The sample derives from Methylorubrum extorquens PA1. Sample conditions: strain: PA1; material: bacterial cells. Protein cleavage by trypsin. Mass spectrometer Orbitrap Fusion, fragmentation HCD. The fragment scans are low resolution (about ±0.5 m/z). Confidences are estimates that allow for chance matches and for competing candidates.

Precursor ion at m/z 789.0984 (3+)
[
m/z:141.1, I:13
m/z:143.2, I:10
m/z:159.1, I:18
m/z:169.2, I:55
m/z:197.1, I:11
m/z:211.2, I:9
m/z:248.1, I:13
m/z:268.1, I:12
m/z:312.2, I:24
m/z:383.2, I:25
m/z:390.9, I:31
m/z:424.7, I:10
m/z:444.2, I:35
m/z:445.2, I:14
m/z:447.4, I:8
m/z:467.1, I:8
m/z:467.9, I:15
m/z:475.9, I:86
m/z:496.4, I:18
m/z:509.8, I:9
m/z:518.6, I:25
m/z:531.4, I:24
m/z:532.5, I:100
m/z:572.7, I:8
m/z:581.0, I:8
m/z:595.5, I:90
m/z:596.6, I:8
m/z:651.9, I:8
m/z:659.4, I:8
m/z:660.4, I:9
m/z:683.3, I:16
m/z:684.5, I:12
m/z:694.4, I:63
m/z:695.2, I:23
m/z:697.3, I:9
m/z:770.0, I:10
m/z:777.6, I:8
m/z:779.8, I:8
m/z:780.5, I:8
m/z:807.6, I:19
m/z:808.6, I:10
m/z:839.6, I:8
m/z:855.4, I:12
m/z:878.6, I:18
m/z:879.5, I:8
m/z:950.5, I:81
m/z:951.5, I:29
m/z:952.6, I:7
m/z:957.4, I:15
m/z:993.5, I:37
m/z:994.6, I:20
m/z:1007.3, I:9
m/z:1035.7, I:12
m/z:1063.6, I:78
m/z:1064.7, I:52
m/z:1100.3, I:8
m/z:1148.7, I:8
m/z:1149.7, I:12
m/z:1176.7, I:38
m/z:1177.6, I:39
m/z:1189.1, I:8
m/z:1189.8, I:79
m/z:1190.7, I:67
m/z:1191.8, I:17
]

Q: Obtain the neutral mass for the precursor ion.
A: It comes to 2364.273 Da, via (m/z − 1.00728) × 3.

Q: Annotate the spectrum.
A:
  248.1 y2
  390.9 b7^2
  444.2 y4
  445.2 y4 13C
  447.4 b8^2
  475.9 b9^2
  531.4 y5
  532.5 b10^2
  595.5 y11^2
  651.9 y12^2
  683.3 b6
  694.4 y6
  695.2 y6 13C
  779.8 b15^2
  780.5 b7
  807.6 y7
  808.6 y7 13C
  878.6 y8
  879.5 y8 13C
  950.5 b9
  951.5 b9 13C
  993.5 y9
  994.6 y9 13C
  1035.7 a10
  1063.6 b10
  1064.7 b10 13C
  1148.7 a11
  1176.7 b11
  1189.8 y11
  1190.7 y11 13C

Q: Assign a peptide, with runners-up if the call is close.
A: NRPEDAPIGLIPVDALYSPVTK
Reliability: high
Other possibilities: none

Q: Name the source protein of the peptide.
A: DNA-directed RNA polymerase subunit alpha (rpoA, B7L0S5), residues 161 to 182.

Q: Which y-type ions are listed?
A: y2, y4, y5, y6, y7, y8, y9, y11 and y12.

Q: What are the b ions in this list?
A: b6, b7, b8, b9, b10, b11 and b15.